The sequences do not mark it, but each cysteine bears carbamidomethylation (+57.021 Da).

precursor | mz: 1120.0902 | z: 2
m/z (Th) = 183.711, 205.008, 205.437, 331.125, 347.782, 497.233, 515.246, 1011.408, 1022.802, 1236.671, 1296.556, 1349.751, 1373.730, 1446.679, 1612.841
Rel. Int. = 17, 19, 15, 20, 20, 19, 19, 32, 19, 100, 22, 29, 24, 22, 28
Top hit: DSQIALFDLPSPTQINPNLR (prob. 0.60)
What each peak is: 331.125 -> b3, 497.233 -> b5-H2O, 515.246 -> b5, 1236.671 -> y11, 1349.751 -> y12

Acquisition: Taxonomy: Thermochaetoides thermophila. Experimental condition: material: purified mitochondrial complex I. Proteolysis: trypsin. The peptide ions were fragmented by HCD; the mass spectrometer was Orbitrap Fusion Lumos.